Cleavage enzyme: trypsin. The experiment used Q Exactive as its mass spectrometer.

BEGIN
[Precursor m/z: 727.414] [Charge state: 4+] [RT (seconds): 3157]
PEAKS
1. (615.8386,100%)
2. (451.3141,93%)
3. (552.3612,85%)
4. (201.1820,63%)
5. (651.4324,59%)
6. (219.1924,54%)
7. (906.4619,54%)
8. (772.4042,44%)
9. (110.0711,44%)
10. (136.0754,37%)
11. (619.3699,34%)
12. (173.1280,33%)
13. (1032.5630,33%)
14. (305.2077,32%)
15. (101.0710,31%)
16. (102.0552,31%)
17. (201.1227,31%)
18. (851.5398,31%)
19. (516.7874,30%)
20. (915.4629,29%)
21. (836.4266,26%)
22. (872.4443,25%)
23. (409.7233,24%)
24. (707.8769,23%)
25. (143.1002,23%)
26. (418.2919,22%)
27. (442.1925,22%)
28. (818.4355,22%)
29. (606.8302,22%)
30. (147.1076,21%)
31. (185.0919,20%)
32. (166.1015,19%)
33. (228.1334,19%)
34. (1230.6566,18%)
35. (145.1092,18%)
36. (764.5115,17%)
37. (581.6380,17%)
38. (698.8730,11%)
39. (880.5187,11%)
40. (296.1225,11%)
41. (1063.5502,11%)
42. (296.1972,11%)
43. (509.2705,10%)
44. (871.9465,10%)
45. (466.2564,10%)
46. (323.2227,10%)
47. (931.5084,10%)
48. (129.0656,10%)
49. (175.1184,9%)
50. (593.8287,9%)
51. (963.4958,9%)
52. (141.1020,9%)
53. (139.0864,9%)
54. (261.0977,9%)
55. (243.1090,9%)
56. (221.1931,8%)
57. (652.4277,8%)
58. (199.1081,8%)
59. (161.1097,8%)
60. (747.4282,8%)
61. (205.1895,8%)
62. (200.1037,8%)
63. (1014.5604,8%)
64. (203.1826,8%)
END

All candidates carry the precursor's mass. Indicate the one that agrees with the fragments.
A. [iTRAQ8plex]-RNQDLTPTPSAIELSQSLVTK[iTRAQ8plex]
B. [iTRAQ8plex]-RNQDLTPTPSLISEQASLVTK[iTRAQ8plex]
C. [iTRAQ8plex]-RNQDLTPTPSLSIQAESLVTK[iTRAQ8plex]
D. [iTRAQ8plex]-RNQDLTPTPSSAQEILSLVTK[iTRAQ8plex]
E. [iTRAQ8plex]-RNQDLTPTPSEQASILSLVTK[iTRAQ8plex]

E fits best.

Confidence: near certain, 99%
Peaks accounted for:
| m/z | ion |
|---|---|
| 451.31 | y1 |
| 552.36 | y2 |
| 651.43 | y3 |
| 764.51 | y4 |
| 851.54 | y5 |
| 818.44 | b4 |
| 409.72 | b4++ |
| 931.51 | b5 |
| 466.26 | b5++ |
| 1032.56 | b6 |
| 516.79 | b6++ |
| 1230.66 | b8 |
| 615.84 | b8++ |
| 707.88 | b10++ |
| 772.40 | b11++ |
| 836.43 | b12++ |
| 871.95 | b13++ |
| 915.46 | b14++ |
| 1014.56 | b6-H2O |
| 606.83 | b8-H2O++ |
| 698.87 | b10-H2O++ |
| 906.46 | b14-H2O++ |
| 963.50 | b15-NH3++ |
| 1063.55 | b17-NH3++ |
| 173.13 | internal SI-CO |
| 185.09 | internal PS |
| 199.11 | internal TP |
| 201.12 | internal SI |
| 243.11 | internal NQ |
| 442.19 | internal PSEQ |
| 101.07 | imm(Q) |
| 102.06 | imm(E) |
| 305.21 | cleaved tag |